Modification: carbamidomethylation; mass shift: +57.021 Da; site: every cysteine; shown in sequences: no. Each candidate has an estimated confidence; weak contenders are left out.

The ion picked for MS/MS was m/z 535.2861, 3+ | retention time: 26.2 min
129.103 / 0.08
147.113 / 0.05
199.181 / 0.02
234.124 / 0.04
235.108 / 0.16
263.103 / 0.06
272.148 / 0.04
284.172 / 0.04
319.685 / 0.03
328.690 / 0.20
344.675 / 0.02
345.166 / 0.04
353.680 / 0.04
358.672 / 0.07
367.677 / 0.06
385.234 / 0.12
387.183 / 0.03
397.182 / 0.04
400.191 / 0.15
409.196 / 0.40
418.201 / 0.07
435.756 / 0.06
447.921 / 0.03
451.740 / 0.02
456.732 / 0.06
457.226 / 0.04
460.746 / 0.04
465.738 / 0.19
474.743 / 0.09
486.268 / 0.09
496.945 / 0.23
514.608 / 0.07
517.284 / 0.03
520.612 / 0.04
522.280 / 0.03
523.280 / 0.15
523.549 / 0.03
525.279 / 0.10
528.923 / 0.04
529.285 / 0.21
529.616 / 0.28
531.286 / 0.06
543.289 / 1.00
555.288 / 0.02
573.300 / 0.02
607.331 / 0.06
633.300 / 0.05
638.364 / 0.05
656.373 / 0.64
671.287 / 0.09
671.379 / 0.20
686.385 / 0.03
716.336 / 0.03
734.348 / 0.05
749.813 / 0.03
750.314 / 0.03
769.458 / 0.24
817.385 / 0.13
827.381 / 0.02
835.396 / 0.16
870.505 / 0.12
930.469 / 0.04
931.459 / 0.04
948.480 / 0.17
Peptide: DFKNQTTLLGTTHK
Confidence in the match: 0.99
Runners-up: none found
Modified residues: none | Formula: C70H114N20O23 | Theoretical neutral mass: 1602.8366 Da | Precursor error: -0.1 ppm | Explained intensity: 84% | Bond coverage: 11 of 13 | Stretches of unproven order: N4-Q5
Interpreted peaks:
129.103 / 0.08 (y_1-18)
147.113 / 0.05 (y_1)
199.181 / 0.02 (unassigned)
234.124 / 0.04 (unassigned)
235.108 / 0.16 (a_2)
263.103 / 0.06 (b_2)
272.148 / 0.04 (y_5^2+)
284.172 / 0.04 (y_2)
319.685 / 0.03 (y_6-18^2+)
328.690 / 0.20 (y_6^2+)
344.675 / 0.02 (unassigned)
345.166 / 0.04 (unassigned)
353.680 / 0.04 (unassigned)
358.672 / 0.07 (b_6-18^2+)
367.677 / 0.06 (b_6^2+)
385.234 / 0.12 (y_7^2+)
387.183 / 0.03 (unassigned)
397.182 / 0.04 (internal-GTTH)
400.191 / 0.15 (unassigned)
409.196 / 0.40 (b_7-18^2+)
418.201 / 0.07 (b_7^2+)
435.756 / 0.06 (y_8^2+)
447.921 / 0.03 (y_12^3+)
451.740 / 0.02 (unassigned)
456.732 / 0.06 (unassigned)
457.226 / 0.04 (unassigned)
460.746 / 0.04 (unassigned)
465.738 / 0.19 (b_8-18^2+)
474.743 / 0.09 (b_8^2+)
486.268 / 0.09 (y_4)
496.945 / 0.23 (y_13^3+)
514.608 / 0.07 (unassigned)
517.284 / 0.03 (unassigned)
520.612 / 0.04 (unassigned)
522.280 / 0.03 (b_9-18^2+)
523.280 / 0.15 (unassigned)
523.549 / 0.03 (unassigned)
525.279 / 0.10 (y_5-18)
528.923 / 0.04 (unassigned)
529.285 / 0.21 (prec-18^3+)
529.616 / 0.28 (prec-17^3+)
531.286 / 0.06 (b_9^2+)
543.289 / 1.00 (y_5)
555.288 / 0.02 (unassigned)
573.300 / 0.02 (unassigned)
607.331 / 0.06 (y_11^2+)
633.300 / 0.05 (b_5)
638.364 / 0.05 (y_6-18)
656.373 / 0.64 (y_6)
671.287 / 0.09 (unassigned)
671.379 / 0.20 (y_12^2+)
686.385 / 0.03 (unassigned)
716.336 / 0.03 (b_6-18)
734.348 / 0.05 (b_6)
749.813 / 0.03 (unassigned)
750.314 / 0.03 (unassigned)
769.458 / 0.24 (y_7)
817.385 / 0.13 (b_7-18)
827.381 / 0.02 (unassigned)
835.396 / 0.16 (b_7)
870.505 / 0.12 (y_8)
930.469 / 0.04 (b_8-18)
931.459 / 0.04 (b_8-17)
948.480 / 0.17 (b_8)

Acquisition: Recorded for this sample: run type: standard. Which fragmentation method? HCD. No biological sample was used; the peptides were synthesised.